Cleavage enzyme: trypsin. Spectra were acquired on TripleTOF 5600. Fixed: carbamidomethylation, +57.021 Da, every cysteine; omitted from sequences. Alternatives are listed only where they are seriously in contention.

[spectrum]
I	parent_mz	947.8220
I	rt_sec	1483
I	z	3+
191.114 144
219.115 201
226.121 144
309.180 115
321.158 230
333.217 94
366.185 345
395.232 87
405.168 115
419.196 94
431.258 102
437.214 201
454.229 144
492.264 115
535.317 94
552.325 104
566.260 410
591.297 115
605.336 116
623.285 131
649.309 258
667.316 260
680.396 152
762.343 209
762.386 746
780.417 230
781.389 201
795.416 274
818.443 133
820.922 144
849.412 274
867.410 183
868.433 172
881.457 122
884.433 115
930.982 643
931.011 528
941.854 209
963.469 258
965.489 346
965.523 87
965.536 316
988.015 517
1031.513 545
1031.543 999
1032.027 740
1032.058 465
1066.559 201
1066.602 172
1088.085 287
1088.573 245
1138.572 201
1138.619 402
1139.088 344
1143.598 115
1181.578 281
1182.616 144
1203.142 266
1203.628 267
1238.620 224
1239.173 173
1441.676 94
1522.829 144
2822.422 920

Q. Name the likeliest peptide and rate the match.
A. {"AFFAETISNPQIDLLDTPAVSEVAHR": 0.99}

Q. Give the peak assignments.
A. 1031.543 -> y19++, 762.386 -> b7-H2O, 1032.027 -> y19++ isotope, 930.982 -> y17++, 988.015 -> y18++, 1032.058 -> y19++ isotope, 566.260 -> b5, 1138.619 -> y21++, 366.185 -> b3, 1088.085 -> y20++, 1181.578 -> y11, 849.412 -> b8-H2O, 1203.628 -> y22++ isotope, 1203.142 -> y22++, 667.316 -> b6, 649.309 -> b6-H2O, 963.469 -> b9-H2O, 1088.573 -> y20++ isotope, 780.417 -> b7, 1238.620 -> y23++, 941.854 -> precursor-H2O+++, 219.115 -> b2, 437.214 -> b4, 1066.559 -> y10, 867.410 -> b8, 868.433 -> y8, 680.396 -> PQIDLL internal, 191.114 -> a2, 226.121 -> PQ internal, 454.229 -> PQID internal, 1522.829 -> y14, 818.443 -> y15++, 591.297 -> y11++, 419.196 -> b4-H2O, 965.523 -> y9

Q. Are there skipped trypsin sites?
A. It has none.